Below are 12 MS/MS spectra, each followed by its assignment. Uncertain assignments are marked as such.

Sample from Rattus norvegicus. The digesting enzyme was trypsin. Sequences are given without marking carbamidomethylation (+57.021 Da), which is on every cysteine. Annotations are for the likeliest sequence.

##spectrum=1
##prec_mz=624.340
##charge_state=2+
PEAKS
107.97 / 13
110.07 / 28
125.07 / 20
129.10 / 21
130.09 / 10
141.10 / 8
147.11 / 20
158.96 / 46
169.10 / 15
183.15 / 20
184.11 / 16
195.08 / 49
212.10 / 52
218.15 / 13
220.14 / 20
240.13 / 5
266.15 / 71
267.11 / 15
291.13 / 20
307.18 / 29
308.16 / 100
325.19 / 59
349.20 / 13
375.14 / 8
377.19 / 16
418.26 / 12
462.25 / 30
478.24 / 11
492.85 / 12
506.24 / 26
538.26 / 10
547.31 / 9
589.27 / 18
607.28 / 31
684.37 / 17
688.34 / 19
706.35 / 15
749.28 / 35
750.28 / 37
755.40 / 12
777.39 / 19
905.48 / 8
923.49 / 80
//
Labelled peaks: none
Match: unassigned

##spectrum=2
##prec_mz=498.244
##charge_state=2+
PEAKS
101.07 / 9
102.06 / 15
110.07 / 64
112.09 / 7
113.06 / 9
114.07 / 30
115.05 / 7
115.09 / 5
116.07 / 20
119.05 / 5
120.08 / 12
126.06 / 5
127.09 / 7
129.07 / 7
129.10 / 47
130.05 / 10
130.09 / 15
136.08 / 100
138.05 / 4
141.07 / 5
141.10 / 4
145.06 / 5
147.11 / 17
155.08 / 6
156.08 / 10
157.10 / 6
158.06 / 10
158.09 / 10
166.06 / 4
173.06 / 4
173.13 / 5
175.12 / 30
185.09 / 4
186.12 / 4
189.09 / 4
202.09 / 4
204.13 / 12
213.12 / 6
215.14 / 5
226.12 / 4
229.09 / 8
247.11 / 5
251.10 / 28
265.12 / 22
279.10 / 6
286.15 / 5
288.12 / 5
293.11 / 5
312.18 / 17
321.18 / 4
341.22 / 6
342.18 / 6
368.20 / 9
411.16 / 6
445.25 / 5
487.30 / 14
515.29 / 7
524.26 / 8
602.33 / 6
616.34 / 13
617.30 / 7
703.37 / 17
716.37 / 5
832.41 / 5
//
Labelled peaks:
136.08  imm(Y)
175.12  y1
265.12  a2
703.37  y6
102.06  imm(E)
487.30  y4
158.09  y1-NH3
101.07  imm(Q)
112.09  imm(R-NH3)
602.33  y5
832.41  y7
293.11  b2
286.15  y2-NH3
288.12  int(TDA)
Match: YETDAIQR [fairly confident, 85%]

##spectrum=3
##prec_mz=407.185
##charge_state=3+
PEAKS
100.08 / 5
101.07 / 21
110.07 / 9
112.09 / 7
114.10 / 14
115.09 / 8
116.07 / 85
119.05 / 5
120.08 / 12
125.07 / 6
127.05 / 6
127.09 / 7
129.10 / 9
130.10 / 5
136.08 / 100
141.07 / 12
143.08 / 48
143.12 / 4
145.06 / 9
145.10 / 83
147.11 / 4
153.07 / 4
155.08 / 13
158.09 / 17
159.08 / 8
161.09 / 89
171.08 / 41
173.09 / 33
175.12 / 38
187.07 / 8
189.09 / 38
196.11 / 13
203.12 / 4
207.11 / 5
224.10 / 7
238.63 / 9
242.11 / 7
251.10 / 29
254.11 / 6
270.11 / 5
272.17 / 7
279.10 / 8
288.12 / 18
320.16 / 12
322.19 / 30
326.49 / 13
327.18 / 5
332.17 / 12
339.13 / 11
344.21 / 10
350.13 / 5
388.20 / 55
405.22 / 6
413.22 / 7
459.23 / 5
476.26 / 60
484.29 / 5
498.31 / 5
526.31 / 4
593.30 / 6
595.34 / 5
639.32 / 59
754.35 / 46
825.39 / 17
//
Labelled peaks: none
Match: unknown

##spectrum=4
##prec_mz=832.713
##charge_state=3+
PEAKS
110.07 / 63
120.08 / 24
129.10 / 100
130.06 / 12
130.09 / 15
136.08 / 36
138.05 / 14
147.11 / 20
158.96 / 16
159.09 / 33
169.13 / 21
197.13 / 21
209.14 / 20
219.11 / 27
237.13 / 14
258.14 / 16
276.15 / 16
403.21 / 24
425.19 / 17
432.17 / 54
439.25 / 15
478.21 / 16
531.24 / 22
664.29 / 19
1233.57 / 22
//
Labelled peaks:
129.10  y1-H2O
110.07  imm(H)
432.17  b3
136.08  imm(Y)
159.09  imm(W)
1233.57  y10
531.24  b4
169.13  int(PV-CO)
197.13  int(PV)
147.11  y1
209.14  int(HV-CO)
664.29  y5
276.15  y2
478.21  y4
258.14  y2-H2O
130.09  y1-NH3
439.25  int(PVEL)
237.13  int(HV)
Match: YMHVWSEDSKPVELMWSDEK [fairly confident, 90%]

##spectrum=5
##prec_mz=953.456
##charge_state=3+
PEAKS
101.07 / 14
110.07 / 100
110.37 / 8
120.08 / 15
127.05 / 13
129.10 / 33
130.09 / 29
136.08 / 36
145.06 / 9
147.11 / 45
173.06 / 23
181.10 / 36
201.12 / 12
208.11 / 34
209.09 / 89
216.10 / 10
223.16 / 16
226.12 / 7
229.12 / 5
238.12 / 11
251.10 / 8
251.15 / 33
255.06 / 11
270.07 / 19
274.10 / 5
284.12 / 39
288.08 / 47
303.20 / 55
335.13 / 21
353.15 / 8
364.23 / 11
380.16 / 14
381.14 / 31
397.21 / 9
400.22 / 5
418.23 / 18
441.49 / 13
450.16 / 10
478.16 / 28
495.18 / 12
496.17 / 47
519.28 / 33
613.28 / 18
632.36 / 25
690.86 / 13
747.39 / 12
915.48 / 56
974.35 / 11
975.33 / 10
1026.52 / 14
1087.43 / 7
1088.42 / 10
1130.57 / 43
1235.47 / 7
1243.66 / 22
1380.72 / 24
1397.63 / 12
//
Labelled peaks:
110.07  imm(H)
209.09  b2-NH3
915.48  y9
303.20  y3
496.17  b5-NH3
288.08  int(GDD)
147.11  y1
1130.57  y11
284.12  int(PAD)
136.08  imm(Y)
208.11  b2-H2O
251.15  int(LH)
129.10  y1-H2O
519.28  y5
381.14  b4-NH3
130.09  y1-NH3
632.36  y6
1380.72  y13
173.06  int(GD)
1243.66  y12
418.23  y4
613.28  int(PADITD)
223.16  int(LH-CO)
101.07  a1
380.16  b4-H2O
1026.52  y10-NH3
690.86  y13 2+
747.39  y7
495.18  b5-H2O
201.12  int(LS)
364.23  int(LLH)
974.35  b9-H2O
216.10  int(SQ)
975.33  b9-NH3
1088.42  b10-NH3
145.06  int(GD-CO)
397.21  int(PADI)
251.10  int(YS)
226.12  b2
1087.43  b10-H2O
274.10  int(TDG)
400.22  y4-H2O
229.12  int(DL)
Match: QPGDDYSNDLM[+15.9949]LLHLSQPADITDGVK [fairly confident, 90%]

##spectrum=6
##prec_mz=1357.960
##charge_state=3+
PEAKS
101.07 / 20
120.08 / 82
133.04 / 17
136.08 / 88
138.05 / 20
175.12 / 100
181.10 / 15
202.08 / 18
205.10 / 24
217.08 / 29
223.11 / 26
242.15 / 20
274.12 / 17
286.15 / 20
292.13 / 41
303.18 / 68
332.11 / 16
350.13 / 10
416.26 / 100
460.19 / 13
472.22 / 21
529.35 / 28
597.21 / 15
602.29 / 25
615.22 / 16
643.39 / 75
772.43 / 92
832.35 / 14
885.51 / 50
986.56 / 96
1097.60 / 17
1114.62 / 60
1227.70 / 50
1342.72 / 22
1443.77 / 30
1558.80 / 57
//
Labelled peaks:
175.12  y1
416.26  y3
986.56  y8
772.43  y6
136.08  imm(Y)
120.08  imm(F)
643.39  y5
303.18  y2
1114.62  y9
1558.80  y13
1227.70  y10
885.51  y7
292.13  b3
1443.77  y12
217.08  int(TD)
529.35  y4
205.10  b2
1342.72  y11
101.07  imm(Q)
242.15  int(LQ)
286.15  y2-NH3
202.08  int(NS)
133.04  imm(C(cam))
1097.60  y9-NH3
274.12  b3-H2O
332.11  int(DTD)
615.22  b5
597.21  b5-H2O
460.19  int(CPTT)
350.13  int(SDF)
Match: FGSYCPTTCGISDFLNSYQTDVDTDLQTLENILQR [fairly confident, 90%]

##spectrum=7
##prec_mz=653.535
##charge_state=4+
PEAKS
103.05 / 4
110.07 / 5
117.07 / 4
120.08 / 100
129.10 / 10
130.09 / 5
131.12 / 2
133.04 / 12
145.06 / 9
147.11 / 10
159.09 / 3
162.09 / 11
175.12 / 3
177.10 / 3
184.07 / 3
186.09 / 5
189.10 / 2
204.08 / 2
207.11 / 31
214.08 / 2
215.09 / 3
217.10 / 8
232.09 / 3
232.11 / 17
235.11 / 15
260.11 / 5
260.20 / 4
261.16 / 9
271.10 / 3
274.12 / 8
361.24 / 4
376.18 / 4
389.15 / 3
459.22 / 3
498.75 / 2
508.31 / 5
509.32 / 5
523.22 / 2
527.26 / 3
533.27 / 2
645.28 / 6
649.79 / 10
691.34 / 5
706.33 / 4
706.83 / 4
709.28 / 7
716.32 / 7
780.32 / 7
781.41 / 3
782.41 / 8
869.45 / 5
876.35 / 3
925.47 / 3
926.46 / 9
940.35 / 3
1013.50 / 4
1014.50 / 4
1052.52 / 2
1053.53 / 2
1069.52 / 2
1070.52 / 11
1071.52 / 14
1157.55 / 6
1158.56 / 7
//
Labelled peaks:
232.11  a2
133.04  a1
129.10  y1-H2O
649.79  b11 2+
147.11  y1
261.16  y3
709.28  y7
716.32  y8-CH4SO
780.32  y8
645.28  y7-CH4SO
130.09  y1-NH3
260.11  b2
110.07  imm(H)
706.83  b12 2+ iso1
706.33  b12 2+
376.18  y4
876.35  y9-CH4SO
459.22  y5-CH4SO
940.35  y9
389.15  b3
523.22  y5
Match: CVEAHKEEVTDLM[+15.9949]LCAGEM[+15.9949]DGGK [confident, 99%]

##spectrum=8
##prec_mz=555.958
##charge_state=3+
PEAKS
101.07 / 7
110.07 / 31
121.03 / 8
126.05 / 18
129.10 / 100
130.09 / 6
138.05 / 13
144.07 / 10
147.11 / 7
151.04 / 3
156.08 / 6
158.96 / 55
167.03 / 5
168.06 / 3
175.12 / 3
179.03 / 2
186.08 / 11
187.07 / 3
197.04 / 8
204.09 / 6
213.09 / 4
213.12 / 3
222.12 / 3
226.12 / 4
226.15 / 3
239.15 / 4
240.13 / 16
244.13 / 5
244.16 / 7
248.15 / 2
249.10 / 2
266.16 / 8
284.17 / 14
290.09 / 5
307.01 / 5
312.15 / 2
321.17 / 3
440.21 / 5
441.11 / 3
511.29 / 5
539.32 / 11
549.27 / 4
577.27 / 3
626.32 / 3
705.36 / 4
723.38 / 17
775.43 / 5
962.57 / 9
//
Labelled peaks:
129.10  y1-H2O
110.07  imm(H)
723.38  y6
240.13  b2-H2O
284.17  y2
266.16  y2-H2O
101.07  imm(Q)
147.11  y1
130.09  y1-NH3
440.21  int(PDVQ)
511.29  y4
705.36  y6-H2O
577.27  int(PDVQH)
626.32  y5
312.15  int(PDV)
Match: KEGVDGTQKPDVQHK [fairly confident, 90%]

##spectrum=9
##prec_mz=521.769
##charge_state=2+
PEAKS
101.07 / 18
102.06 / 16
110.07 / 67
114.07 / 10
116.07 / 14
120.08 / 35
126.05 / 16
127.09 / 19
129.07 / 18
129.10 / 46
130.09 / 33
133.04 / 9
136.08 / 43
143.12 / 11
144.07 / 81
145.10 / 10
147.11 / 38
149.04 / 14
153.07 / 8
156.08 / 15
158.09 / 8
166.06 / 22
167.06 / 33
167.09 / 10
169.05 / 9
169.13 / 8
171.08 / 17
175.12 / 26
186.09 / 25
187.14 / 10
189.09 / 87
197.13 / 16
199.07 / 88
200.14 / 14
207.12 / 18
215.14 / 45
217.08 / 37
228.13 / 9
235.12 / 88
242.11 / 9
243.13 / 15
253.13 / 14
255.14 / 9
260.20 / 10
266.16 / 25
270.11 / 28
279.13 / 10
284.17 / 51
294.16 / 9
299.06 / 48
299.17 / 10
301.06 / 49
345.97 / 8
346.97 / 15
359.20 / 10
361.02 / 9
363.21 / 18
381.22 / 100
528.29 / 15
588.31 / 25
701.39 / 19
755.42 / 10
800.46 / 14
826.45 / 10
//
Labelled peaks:
381.22  y3
199.07  b2-H2O
189.09  a2
110.07  imm(H)
284.17  y2
129.10  y1-H2O
147.11  y1
217.08  b2
120.08  imm(F)
130.09  y1-NH3
270.11  b3-H2O
266.16  y2-H2O
363.21  y3-H2O
528.29  y4
299.17  int(ANL)
826.45  y7
755.42  y6
Match: DTANLFPHK [confident, 99%]

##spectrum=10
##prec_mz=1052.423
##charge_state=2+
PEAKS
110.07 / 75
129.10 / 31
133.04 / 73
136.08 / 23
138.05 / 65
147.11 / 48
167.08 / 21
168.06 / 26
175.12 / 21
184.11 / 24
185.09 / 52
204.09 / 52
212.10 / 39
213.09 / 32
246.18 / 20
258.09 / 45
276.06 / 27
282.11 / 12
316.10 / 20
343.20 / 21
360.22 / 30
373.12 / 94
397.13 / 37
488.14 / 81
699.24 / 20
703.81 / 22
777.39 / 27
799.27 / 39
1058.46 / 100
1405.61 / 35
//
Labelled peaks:
373.12  b3
488.14  b4
133.04  imm(C(cam))
185.09  a2
147.11  y1
1405.61  y12
213.09  b2
129.10  y1-H2O
360.22  y3
777.39  y7
343.20  y3-NH3
699.24  b6
246.18  y2
Match: DPCDPNPCQNEGTCVNVK [fairly confident, 90%]

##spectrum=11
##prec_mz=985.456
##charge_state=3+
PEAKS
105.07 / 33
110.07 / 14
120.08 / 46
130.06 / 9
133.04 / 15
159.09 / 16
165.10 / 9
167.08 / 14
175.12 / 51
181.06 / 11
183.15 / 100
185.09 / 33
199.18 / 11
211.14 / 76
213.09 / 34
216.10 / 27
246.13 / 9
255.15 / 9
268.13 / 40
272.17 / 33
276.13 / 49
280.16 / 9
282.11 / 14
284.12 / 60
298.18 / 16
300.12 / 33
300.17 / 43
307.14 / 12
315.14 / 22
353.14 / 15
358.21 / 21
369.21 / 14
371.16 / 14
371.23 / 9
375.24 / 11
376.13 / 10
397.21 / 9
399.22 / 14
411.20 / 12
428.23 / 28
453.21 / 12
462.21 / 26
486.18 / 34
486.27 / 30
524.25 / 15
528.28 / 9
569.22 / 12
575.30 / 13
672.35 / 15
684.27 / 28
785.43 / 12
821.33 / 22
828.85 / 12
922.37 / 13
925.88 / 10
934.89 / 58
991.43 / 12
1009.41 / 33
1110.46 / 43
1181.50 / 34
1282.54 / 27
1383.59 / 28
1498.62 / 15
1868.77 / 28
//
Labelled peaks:
934.89  y17 2+
175.12  y1
120.08  imm(F)
1110.46  y9
268.13  b3-H2O
486.18  int(PDSAD)
1181.50  y10
1009.41  y8
300.12  int(PDS)
486.27  int(PIFQ)
1868.77  y17
684.27  y5
1383.59  y12
428.23  int(QWL)
1282.54  y11
462.21  int(FQW)
821.33  y6
358.21  int(PIF)
298.18  int(SPI)
159.09  imm(W)
133.04  imm(C(cam))
524.25  y4
1498.62  y13
672.35  int(PIFQW)
371.16  int(PDSA)
399.22  b4
110.07  imm(H)
282.11  int(PDS-H2O)
575.30  int(IFQW)
785.43  int(PIFQWL)
828.85  y15 2+
991.43  y18 2+
453.21  y3
925.88  y17-H2O 2+
371.23  a4
280.16  int(SPI-H2O)
528.28  b5-H2O
Match: TSPIFQWLIPDSADTTATSTHCAYDR [confident, 99%]

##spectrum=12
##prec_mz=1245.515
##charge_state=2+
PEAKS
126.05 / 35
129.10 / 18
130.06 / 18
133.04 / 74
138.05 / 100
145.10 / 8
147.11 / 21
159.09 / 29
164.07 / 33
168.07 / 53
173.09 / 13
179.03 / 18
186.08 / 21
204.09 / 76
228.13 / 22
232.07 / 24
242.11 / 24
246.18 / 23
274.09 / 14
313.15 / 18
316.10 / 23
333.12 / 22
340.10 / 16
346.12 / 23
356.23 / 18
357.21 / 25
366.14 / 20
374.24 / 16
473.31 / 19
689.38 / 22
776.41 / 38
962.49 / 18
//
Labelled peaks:
133.04  imm(C(cam))
776.41  y7
159.09  imm(W)
357.21  y3-NH3
346.12  int(CAN)
246.18  y2
689.38  y6
333.12  b3
147.11  y1
473.31  y4
129.10  y1-H2O
356.23  y3-H2O
962.49  y8
374.24  y3
173.09  b2
145.10  a2
Match: TACANWNENCCFWSSEVQVK [fairly confident, 90%]